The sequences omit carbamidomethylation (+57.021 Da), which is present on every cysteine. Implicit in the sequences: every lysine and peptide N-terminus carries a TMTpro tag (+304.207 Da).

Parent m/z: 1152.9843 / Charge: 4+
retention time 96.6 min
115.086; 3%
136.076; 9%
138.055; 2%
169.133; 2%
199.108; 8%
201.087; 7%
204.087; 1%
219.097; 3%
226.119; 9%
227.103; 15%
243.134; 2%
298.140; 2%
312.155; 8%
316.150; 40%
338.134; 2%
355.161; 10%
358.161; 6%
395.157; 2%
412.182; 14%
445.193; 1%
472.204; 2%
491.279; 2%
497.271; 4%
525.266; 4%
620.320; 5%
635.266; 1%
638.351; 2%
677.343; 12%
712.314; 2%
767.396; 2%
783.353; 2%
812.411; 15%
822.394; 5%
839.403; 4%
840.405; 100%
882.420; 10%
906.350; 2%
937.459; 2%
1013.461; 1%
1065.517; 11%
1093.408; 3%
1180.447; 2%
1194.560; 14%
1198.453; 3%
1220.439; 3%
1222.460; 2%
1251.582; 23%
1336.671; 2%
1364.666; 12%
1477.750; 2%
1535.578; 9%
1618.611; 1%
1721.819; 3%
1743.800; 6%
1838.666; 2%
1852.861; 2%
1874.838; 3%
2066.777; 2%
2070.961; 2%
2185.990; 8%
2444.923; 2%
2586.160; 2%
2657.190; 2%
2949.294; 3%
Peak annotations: y_2 +EA = 219.097, y_3 +P = 316.150, y_4 +E = 445.193, b_2 +GE = 491.279, b_3 +E = 620.320, b_4 +G = 677.343, b_5 +Y = 840.405, b_6 +P = 937.459, b_7 +Q = 1065.517, b_8 +E = 1194.560, b_9 +G = 1251.582, b_10 +I = 1364.666, b_11 +L = 1477.750, b_13 +ED[+21.9819] = 1743.800, b_14 +M = 1874.838, b_16 +PV = 2070.961, b_17 +D = 2185.990, b_21 = 2586.160, b_22 +A = 2657.190, b_24 +YE = 2949.294, y_2-H2O = 201.087, y_3-H2O = 298.140, b_5-H2O = 822.394, a_5 = 812.411, a_10 = 1336.671, int. EP-CO = 199.108, int. PQ = 226.119, int. EP = 227.103, int. LE = 243.134, int. PVD = 312.155, int. PQE = 355.161, int. PQEG = 412.182, int. PSSEA = 472.204, int. PQEGI = 525.266, int. PSSEAY = 635.266, int. PQEGIL = 638.351, Y immonium = 136.076
ID: GEEGYPQEGILEDMPVDPSSEAYEM[+15.9949]PSEEGYQDYEPEA plus a sodium ion in place of a proton (+21.982 Da), site not determined
Confidence: 80%
Runners-up: GEEGYPQEGILEDMPVDPSSEAYEMP[+15.9949]SEEGYQDYEPEA + a sodium ion in place of a proton (+21.982 Da) (site open) (prob. 5%)
The fragments leave the site open.
Protein match: Alpha-synuclein (Snca, P37377); Protein positions: 103-140; Observed mass: 4607.908 Da

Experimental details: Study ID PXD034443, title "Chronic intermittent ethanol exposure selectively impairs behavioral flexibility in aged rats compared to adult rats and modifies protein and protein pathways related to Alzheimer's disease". Species of origin: Rattus norvegicus. The sample: material: hippocampus; time: young adult (8 weeks old at start); tmt mix: ethanol gavage and water gavage rats; fraction: 22. The proteins underwent trypsin digestion. The data come from Q Exactive HF.